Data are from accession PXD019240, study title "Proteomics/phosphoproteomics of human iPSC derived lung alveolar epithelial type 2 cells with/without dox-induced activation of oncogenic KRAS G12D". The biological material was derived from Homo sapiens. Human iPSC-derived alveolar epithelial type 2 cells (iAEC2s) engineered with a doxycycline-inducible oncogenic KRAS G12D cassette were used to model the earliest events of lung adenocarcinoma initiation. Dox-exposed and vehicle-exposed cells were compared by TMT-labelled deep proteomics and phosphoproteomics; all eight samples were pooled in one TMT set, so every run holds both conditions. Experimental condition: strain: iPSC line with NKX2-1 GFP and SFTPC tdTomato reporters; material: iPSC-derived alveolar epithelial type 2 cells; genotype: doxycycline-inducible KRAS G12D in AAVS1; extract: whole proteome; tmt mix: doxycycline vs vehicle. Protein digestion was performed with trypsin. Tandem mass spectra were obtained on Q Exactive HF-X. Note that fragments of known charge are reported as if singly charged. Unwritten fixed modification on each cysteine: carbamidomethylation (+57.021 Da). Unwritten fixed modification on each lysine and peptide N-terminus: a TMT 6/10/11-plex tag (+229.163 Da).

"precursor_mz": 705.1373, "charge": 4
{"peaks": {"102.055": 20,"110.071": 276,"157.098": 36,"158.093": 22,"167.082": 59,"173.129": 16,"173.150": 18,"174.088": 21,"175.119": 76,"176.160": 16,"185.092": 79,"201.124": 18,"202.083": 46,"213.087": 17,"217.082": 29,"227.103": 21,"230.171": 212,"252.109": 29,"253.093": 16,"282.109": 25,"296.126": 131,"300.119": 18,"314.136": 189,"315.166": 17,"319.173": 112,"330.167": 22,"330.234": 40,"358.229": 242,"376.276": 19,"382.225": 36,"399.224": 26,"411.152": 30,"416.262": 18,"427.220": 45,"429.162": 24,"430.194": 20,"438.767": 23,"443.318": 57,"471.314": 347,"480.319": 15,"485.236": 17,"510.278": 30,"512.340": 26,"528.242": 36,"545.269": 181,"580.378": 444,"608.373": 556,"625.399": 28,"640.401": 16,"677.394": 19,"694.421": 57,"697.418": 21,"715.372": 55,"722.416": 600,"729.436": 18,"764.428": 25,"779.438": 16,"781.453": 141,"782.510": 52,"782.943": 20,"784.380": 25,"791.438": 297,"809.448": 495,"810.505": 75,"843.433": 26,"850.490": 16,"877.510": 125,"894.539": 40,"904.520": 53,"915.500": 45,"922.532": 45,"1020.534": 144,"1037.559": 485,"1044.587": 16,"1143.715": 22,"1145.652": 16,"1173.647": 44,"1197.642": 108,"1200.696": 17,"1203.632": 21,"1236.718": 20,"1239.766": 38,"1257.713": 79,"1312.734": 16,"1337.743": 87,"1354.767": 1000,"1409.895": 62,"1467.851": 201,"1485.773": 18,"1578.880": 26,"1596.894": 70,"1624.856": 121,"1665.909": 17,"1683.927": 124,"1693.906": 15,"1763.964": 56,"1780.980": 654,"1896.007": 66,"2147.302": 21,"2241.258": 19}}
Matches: {"QLHNSLDPSELPGKQGLPESGR": "99%"}
PTMs: only the fixed ones
Elemental formula: C116[13C]8H203N33[15N]2O39
Theoretical neutral mass: 2816.5187 Da
Share of listed intensity explained: 88%
Bond coverage: 18 of 21
Organism: Homo sapiens
Explained peaks: 102.055 is imm(E); 110.071 is imm(H); 157.098 is int(PS-CO); 158.093 is y1-NH3; 167.082 is int(PS-H2O); 173.129 is int(SL-CO); 174.088 is int(NS-CO); 175.119 is y1; 185.092 is int(PS); 201.124 is int(SL); 202.083 is int(NS); 213.087 is int(DP); 217.082 is int(SE); 227.103 is int(PE); 230.171 is cleaved tag; 252.109 is int(HN); 282.109 is int(DPS-H2O); 296.126 is int(PSE-H2O); 300.119 is int(DPS); 314.136 is int(PSE); 315.166 is int(NSL); 319.173 is y3; 330.167 is int(SEL); 330.234 is a1; 358.229 is b1; 427.220 is int(PSEL); 429.162 is int(DPSE); 430.194 is int(NSLD); 443.318 is a2; 471.314 is b2; 510.278 is b7-H2O(2+); 512.340 is int(PGK); 528.242 is y5-NH3; 545.269 is y5; 580.378 is a3; 608.373 is b3; 640.401 is int(PGKQ); 694.421 is a4; 697.418 is int(PGKQG); 715.372 is y7; 722.416 is b4; 781.453 is a5; 791.438 is b5-H2O; 809.448 is b5; 810.505 is int(PGKQGL); 843.433 is y8; 894.539 is a6; 904.520 is b6-H2O; 922.532 is b6; 1020.534 is b7-NH3; 1037.559 is b7; 1200.696 is y9; 1203.632 is b9-H2O; 1257.713 is y10; 1337.743 is y11-NH3; 1354.767 is y11; 1467.851 is y12; 1578.880 is y13-H2O; 1596.894 is y13; 1665.909 is y14-H2O; 1683.927 is y14; 1763.964 is y15-NH3; 1780.980 is y15; 1896.007 is y16